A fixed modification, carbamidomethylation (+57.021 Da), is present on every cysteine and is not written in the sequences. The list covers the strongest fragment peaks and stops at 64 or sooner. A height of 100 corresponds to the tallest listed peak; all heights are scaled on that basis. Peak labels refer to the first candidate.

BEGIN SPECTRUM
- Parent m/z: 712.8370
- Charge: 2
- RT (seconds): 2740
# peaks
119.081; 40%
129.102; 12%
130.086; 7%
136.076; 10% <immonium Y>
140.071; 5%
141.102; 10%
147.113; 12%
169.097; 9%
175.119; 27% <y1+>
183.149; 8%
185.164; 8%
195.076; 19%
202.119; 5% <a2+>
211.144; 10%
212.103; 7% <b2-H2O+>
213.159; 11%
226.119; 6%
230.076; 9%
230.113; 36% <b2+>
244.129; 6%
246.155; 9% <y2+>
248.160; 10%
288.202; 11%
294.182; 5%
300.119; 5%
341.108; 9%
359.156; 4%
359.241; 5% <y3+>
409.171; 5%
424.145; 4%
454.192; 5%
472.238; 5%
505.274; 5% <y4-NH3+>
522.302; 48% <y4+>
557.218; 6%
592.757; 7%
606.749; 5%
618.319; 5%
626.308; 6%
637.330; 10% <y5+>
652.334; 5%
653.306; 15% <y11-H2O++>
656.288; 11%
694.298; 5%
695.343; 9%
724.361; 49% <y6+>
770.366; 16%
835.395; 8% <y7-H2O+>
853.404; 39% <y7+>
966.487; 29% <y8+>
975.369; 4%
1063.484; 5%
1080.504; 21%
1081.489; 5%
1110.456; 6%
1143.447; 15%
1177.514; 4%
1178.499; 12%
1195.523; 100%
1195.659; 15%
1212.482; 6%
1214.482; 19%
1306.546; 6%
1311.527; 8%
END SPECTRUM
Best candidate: TQN[Deamidated]NLESDYLAR
Conf.: possible
Lower-ranked matches: TQNN[Deamidated]LESDYLAR [unlikely]
Neutral mass: 1423.659 Da

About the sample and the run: Organism of origin: Homo sapiens. Conditions of this sample: clinical group: histologically normal; time: adult; material: CD8+ T cells; extract: basic reversed-phase peptide fractionation; method: basic reversed-phase fractionation, LTQ Orbitrap Elite; fraction: 19. enzyme=trypsin. Note that fragmentation was by HCD.